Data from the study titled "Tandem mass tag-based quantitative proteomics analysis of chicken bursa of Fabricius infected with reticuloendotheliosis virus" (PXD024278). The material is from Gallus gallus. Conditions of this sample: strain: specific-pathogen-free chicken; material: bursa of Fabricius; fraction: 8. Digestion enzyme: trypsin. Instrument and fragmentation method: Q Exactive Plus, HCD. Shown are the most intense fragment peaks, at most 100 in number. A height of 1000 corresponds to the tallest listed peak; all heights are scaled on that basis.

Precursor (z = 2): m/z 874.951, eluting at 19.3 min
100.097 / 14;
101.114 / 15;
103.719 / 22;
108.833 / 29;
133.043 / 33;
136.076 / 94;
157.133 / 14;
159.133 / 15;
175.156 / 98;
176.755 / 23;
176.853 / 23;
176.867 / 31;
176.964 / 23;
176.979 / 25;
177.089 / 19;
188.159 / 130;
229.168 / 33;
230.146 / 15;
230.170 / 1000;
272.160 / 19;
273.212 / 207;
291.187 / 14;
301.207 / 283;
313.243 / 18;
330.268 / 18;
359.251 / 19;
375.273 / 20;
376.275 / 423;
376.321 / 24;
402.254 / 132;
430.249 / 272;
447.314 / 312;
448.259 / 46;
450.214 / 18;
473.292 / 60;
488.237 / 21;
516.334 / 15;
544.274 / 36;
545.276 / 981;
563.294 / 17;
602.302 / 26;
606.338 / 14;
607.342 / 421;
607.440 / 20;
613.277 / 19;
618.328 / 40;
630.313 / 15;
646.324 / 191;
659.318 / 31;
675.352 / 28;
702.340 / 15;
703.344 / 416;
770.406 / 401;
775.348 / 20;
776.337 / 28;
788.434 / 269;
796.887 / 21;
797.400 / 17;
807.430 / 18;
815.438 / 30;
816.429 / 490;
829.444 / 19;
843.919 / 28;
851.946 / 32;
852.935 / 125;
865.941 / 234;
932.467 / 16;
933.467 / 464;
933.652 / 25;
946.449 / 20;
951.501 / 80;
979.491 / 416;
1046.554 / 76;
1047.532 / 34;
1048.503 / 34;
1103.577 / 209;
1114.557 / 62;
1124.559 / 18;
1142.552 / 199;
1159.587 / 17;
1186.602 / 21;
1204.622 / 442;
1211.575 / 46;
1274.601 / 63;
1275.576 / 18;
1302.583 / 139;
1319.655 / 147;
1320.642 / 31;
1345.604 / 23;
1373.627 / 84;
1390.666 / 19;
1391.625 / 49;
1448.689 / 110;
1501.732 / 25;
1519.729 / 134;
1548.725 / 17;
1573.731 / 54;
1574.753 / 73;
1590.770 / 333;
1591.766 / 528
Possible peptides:
  [TMT6plex]-AEDTGIYYC[Carbamidomethyl]AK[TMT6plex] - 99%
Elemental formula: C72[13C]8H123N15[15N]2O24S
Calculated monoisotopic mass: 1747.8857 Da
Matched intensity: 75%
Bond coverage: 10 of 10
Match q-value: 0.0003
Measured neutral mass: 1747.887 Da
Fragment assignments:
imm(C(cam)) 133.043
imm(Y) 136.076
cleaved tag 230.170
internal TGI 272.160
a1 273.212
b1 301.207
y1-NH3 359.251
y1 376.275
a2 402.254
b2 430.249
y2 447.314
b3 545.276
y3 607.342
a4 618.328
b4 646.324
a5 675.352
b5 703.344
y4 770.406
a6 788.434
b6 816.429
precursor-H2O^2 865.941
y5 933.467
a7 951.501
b7 979.491
y6 1046.554
y7 1103.577
a8 1114.557
b8 1142.552
y8-H2O 1186.602
y8 1204.622
b9 1302.583
y9 1319.655
b10 1373.627
y10 1448.689